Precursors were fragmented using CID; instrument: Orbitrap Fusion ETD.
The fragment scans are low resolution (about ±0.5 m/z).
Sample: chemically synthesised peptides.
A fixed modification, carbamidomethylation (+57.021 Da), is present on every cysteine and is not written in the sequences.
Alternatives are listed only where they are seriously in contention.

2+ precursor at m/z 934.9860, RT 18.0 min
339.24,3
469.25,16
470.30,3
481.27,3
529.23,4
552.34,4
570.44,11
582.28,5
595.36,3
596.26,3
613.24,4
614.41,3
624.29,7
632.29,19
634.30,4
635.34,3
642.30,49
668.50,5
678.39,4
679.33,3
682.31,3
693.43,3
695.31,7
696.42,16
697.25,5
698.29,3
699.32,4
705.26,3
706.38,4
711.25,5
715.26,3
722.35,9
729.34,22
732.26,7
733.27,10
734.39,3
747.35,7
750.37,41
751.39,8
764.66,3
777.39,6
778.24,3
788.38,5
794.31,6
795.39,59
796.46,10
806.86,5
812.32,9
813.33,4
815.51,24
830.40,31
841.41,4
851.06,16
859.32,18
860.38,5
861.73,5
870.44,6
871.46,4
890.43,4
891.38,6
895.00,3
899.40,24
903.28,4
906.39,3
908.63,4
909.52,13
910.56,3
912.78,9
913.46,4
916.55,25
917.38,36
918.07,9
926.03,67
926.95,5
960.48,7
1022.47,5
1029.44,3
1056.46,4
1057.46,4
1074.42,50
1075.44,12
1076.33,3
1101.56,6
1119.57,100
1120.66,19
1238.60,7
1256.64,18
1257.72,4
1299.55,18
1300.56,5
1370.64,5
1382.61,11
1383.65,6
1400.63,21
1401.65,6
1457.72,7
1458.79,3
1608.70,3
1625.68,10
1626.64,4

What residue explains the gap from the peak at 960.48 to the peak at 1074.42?
A gap of 113.94 fits asparagine (N), residue mass 114.04.

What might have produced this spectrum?
APATASNHPLNPGATPQPK, 99%

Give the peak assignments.
y4: 469.25
y4 isotope: 470.30
b6-H2O: 481.27
y5-H2O: 552.34
y5: 570.44
b7-H2O: 595.36
b7: 613.24
y6-NH3: 624.29
a8: 722.35
y14++: 729.34
b8-H2O: 732.26
b8-NH3: 733.27
b8-NH3 isotope: 734.39
b8: 750.37
b8 isotope: 751.39
y8-H2O: 777.39
y8-H2O isotope: 778.24
y8: 795.39
y8 isotope: 796.46
y16++: 815.51
b9-NH3: 830.40
y17++: 851.06
y9-H2O: 891.38
y18++: 899.40
y9: 909.52
y9 isotope: 910.56
precursor-H2O++: 926.03
b10: 960.48
y10: 1022.47
b11-H2O: 1056.46
b11-NH3: 1057.46
b11: 1074.42
b11 isotope: 1075.44
y11-H2O: 1101.56
y11: 1119.57
y11 isotope: 1120.66
y12-H2O: 1238.60
y12: 1256.64
y12 isotope: 1257.72
b14: 1299.55
b14 isotope: 1300.56
y13: 1370.64
b15-H2O: 1382.61
b15: 1400.63
b15 isotope: 1401.65
y14: 1457.72
y14 isotope: 1458.79
b17-NH3: 1608.70
b17: 1625.68
b17 isotope: 1626.64

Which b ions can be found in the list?
b7, b8, b10, b11, b14, b15 and b17.

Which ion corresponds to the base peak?
The signal at m/z 1119.57 is annotated y11: the last 11 residues (PLNPGATPQPK), charge 1+.

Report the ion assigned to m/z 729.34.
Assignment for m/z 729.34: y14++, i.e. the last 14 residues (SNHPLNPGATPQPK), charge 2+.